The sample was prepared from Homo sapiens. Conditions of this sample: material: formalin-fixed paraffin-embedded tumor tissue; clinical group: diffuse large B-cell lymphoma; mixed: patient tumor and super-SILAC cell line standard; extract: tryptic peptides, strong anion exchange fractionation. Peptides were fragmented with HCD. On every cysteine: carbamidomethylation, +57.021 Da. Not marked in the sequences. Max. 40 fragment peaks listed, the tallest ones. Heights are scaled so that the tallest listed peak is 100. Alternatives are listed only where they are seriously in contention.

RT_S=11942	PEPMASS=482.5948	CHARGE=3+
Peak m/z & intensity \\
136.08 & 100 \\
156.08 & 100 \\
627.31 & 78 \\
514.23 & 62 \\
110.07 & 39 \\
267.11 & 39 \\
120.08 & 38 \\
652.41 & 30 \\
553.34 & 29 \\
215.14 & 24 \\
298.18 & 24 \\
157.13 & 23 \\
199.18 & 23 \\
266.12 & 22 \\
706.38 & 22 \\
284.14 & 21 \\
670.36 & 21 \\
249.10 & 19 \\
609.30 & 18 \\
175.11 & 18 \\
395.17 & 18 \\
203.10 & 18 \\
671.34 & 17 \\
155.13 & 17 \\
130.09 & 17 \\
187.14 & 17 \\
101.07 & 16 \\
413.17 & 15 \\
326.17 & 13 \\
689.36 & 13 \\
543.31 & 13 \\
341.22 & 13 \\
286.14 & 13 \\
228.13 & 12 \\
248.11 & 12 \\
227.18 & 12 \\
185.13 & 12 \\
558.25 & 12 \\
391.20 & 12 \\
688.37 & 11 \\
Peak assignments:
156.08: y1
284.14: y2
413.17: y3
514.23: y4
627.31: y5
203.10: b2
543.31: b5
706.38: b6
266.12: y2-H2O
267.11: y2-NH3
395.17: y3-H2O
609.30: y5-H2O
298.18: b3-H2O
688.37: b6-H2O
689.36: b6-NH3
175.11: a2
187.14: int TL-CO
199.18: int LL-CO
215.14: int TL
227.18: int LL
228.13: int LN
341.22: int LLN
391.20: int LNY
101.07: Imm-Q
110.07: Imm-H
136.08: Imm-Y
Call: TTLLNYILTEQH
Assignment confidence: 99%
Measured neutral mass: 1444.763 Da | Residues whose order the peaks leave open: L3-N5